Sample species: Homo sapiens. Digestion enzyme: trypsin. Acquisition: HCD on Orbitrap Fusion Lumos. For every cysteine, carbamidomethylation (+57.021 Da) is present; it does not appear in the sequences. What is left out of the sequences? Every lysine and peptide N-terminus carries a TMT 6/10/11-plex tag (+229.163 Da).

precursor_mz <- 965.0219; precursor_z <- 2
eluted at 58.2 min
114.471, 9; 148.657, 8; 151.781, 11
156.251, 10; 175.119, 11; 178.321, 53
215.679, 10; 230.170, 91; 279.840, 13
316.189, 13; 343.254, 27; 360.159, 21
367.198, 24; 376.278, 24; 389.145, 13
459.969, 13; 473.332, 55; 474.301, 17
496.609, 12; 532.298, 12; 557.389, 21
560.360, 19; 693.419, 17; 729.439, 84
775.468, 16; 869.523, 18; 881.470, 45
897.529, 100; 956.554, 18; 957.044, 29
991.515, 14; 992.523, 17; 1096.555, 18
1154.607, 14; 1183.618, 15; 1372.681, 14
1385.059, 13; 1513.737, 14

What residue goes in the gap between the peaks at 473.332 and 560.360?
The two peaks differ by 87.028; this matches serine (S), residue mass 87.032.

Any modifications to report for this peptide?
No, none to report.

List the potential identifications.
LMLSTSEYSQSPK (99%)

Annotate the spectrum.
| m/z | ion |
|---|---|
| 230.170 | whole tag |
| 473.332 | y2 |
| 343.254 | b1 |
| 376.278 | y1 |
| 560.360 | y3 |
| 474.301 | b2 |
| 992.523 | b7 isotope |
| 775.468 | b5 |
| 991.515 | b7 |
| 1154.607 | b8 |

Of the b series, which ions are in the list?
b1, b2, b5, b7 and b8.

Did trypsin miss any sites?
It has none.

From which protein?
TP53-binding protein 1 (TP53BP1, Q12888), residues 515 to 527.